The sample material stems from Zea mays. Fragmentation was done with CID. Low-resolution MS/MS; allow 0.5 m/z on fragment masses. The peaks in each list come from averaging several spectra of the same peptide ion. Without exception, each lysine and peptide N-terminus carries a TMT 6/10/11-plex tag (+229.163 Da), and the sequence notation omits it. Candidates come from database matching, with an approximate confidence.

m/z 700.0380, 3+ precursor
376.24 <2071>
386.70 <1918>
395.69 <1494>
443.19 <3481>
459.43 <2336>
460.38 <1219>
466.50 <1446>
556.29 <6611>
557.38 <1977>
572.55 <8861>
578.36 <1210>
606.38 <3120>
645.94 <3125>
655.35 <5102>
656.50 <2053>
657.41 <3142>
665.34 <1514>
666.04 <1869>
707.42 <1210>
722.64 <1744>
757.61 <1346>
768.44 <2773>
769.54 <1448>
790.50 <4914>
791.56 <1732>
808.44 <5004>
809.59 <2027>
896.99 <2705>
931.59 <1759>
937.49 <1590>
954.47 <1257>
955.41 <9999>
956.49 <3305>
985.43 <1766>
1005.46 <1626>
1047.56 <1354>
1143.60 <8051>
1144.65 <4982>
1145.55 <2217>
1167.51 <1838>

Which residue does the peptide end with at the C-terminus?
Arginine (R)

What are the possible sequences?
#1 TAGFTTFPDYLVLHMR (99%)

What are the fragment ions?
b7 = 955.41, y9++ = 572.55, y9 = 1143.60, y4 = 556.29, y5 = 655.35, b6 = 808.44, y9 isotope = 1144.65, y3 = 443.19, b7 isotope = 956.49, y10++ = 645.94, b4 = 606.38, y6 = 768.44, b14++ = 896.99, y5 isotope = 656.50, b6 isotope = 809.59, y4 isotope = 557.38, b10++ = 666.04, b9 = 1167.51, y7 = 931.59, b11++ = 722.64, b7-H2O = 937.49, y6 isotope = 769.54, y7++ = 466.50, a4 = 578.36, b5 = 707.42

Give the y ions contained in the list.
y3, y4, y5, y6, y7, y9 and y10.